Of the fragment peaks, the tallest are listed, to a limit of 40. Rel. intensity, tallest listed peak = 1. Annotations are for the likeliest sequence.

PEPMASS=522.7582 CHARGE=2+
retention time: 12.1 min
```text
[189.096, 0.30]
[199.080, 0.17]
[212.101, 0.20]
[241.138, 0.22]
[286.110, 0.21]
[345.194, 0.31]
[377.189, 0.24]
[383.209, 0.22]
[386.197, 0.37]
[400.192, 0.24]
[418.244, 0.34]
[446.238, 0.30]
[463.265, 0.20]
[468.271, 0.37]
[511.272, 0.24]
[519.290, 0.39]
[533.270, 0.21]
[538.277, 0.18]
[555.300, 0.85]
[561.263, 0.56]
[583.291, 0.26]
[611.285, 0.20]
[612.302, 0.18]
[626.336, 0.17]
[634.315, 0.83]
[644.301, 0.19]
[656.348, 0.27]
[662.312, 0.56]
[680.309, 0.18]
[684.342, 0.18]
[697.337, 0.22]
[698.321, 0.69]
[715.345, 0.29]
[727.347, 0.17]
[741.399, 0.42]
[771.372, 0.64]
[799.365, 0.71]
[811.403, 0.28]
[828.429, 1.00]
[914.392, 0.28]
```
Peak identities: 383.209 -> y3 +HNL, 741.399 -> y6 +TRT, 828.429 -> y7 +S, 561.263 -> b5, 662.312 -> b6 +T, 799.365 -> b7 +H, 400.192 -> b7++, 811.403 -> y7-NH3, 644.301 -> b6-H2O, 533.270 -> a5, 634.315 -> a6, 771.372 -> a7, 446.238 -> int. TSTR
Peptide candidates:
1. DTSTRTHNL [0.99]
Mods: none
Molecular formula: C41H69N15O17
Calculated monoisotopic mass: 1043.4996 Da
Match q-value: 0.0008
Observed mass: 1043.502 Da
Residues whose order the peaks leave open: D1-T2, T4-R5, N8-L9

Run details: Recorded for this sample: organism: adeno-associated virus (recombinant vector); strain: AAV serotype 5; material: purified recombinant AAV vector preparation. Proteins were subjected to digestion with Asp-N. Instrument of acquisition: timsTOF fleX MALDI-2.